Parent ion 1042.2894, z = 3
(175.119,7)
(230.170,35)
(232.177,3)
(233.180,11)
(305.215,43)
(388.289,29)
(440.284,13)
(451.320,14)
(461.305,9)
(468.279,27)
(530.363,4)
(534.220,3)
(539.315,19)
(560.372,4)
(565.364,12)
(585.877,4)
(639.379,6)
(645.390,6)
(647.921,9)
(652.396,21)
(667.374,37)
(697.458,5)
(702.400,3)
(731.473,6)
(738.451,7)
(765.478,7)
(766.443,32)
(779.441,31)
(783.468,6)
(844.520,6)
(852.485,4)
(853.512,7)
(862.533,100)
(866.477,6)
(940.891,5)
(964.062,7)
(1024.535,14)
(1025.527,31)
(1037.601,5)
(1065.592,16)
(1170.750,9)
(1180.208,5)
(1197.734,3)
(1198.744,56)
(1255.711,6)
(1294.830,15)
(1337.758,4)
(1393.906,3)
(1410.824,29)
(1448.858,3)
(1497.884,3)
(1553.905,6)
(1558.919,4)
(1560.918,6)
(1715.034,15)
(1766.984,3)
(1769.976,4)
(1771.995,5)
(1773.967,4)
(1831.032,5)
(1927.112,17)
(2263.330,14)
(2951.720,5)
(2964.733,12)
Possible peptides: {"[TMTpro]-YAQVK[TMTpro]PDGTYVK[TMTpro]PLSNK[TMTpro]": "near certain, 99%"}
Chemical formula: C119[13C]28H238N26[15N]8O38
Precursor mass error: +0.8 ppm
Explained intensity: 66%
Bond coverage: 13 of 16
Neutral mass: 3123.846 Da
Peak assignments: 305.215 [intact tag] | 440.284 [a1] | 451.320 [y1] | 468.279 [b1] | 530.363 [K[TMTpro]P internal] | 534.220 [PDGTY internal] | 539.315 [b2] | 565.364 [y2] | 639.379 [a3] | 645.390 [K[TMTpro]PD internal] | 647.921 [y6^2+] | 652.396 [y3] | 667.374 [b3] | 697.458 [y7^2+] | 731.473 [AQVK[TMTpro] internal] | 738.451 [a4] | 765.478 [y4] | 766.443 [b4] | 844.520 [y5-H2O] | 862.533 [y5] | 866.477 [b10^2+] | 964.062 [y12^2+] | 1170.750 [a5] | 1180.208 [y13^2+] | 1198.744 [b5] | 1294.830 [y6] | 1393.906 [y7] | 1410.824 [b7] | 1715.034 [y10] | 1831.032 [b11] | 1927.112 [y12] | 2263.330 [b12]

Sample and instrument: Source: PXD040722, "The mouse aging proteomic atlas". Sample from Mus musculus. Recorded for this sample: strain: C57BL/6J; genotype: wild type; mixed in run: ages 6, 15, 24 and 30 months. Proteins were digested with trypsin. The spectra were recorded on Orbitrap Fusion Lumos.